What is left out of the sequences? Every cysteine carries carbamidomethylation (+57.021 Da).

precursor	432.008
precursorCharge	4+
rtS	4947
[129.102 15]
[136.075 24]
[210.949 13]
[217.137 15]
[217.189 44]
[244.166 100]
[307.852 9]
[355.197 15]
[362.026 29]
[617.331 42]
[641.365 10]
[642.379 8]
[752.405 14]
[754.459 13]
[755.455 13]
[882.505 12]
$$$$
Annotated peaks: 244.166: y2, 617.331: y5, 641.365: b5, 754.459: b6, 882.505: b7, 129.102: y1-H2O, 355.197: y3-H2O
Top hit: KRNEILQLLMLEPK
Match confidence: 90%
Also possible: nothing close
Modifications: none
Formula: C77H137N21O21S
Explained intensity: 55%
Cleavages seen: 5 of 13
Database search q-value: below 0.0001
Residues the ladder does not order: K1-I5, M10-E12, P13-K14

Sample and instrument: Sample: Streptococcus mutans serotype C. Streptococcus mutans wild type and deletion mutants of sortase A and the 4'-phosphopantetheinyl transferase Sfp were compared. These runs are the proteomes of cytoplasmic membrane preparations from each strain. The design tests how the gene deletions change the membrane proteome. Conditions of this sample: material: cytoplasmic membrane; medium: Terleckyj defined medium; genotype: sfp deletion. The proteins had been digested by trypsin. Analysis was carried out on Q Exactive HF.